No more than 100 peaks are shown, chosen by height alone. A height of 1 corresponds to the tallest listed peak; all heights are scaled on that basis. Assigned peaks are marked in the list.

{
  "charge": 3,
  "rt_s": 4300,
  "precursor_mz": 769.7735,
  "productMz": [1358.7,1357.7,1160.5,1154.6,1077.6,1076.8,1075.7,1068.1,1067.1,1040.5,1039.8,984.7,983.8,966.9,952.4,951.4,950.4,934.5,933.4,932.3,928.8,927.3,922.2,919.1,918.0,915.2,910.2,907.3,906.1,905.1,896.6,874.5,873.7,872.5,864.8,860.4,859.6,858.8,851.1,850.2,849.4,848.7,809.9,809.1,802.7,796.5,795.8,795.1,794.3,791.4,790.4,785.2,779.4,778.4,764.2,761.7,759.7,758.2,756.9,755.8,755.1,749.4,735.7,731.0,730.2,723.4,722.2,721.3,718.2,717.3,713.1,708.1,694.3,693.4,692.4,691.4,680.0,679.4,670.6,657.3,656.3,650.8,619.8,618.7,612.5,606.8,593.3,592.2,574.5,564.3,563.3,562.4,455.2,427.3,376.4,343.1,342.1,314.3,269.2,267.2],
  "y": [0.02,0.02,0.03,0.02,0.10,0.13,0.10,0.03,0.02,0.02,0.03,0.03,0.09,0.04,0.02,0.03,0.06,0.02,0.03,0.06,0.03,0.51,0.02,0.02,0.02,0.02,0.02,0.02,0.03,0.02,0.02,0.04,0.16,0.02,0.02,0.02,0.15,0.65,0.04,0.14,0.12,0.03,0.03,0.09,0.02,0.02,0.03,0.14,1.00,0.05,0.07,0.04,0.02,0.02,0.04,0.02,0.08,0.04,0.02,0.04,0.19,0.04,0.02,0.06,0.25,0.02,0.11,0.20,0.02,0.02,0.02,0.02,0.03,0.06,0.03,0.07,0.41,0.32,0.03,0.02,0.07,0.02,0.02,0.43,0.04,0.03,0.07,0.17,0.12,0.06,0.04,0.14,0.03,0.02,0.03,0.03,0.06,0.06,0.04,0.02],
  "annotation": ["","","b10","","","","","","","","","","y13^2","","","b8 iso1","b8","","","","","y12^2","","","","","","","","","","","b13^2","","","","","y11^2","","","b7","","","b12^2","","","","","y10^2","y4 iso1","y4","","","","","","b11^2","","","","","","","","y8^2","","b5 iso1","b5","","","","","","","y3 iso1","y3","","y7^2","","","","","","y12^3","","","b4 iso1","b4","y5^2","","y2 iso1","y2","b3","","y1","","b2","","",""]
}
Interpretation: C[+125.0477]LIHEGATPIK[+229.1629]VEWK[+229.1629]
Confidence in the match: 99%
Formula: C101[13C]8H173N23[15N]2O27S; Calculated monoisotopic mass: 2306.2863 Da; Mass error: +5.4 ppm; Share of listed intensity explained: 61%; Backbone bonds with an ion: 11 of 14; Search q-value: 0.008; Protein match: Basement membrane-specific heparan sulfate proteoglycan core protein (Hspg2, E9PZ16); Neutral mass: 2306.299 Da; Stretches of unproven order: C1-L2, G6-A7, P9-I10

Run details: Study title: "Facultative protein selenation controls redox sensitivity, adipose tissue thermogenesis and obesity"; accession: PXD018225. The sample was prepared from Mus musculus. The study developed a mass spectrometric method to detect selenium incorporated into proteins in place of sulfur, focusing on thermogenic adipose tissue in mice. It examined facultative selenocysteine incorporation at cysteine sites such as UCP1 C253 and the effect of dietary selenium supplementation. Digest: trypsin. MS instrument: LTQ Orbitrap Velos | fragmentation: CID. MS2 resolution: low (0.5 m/z tolerance).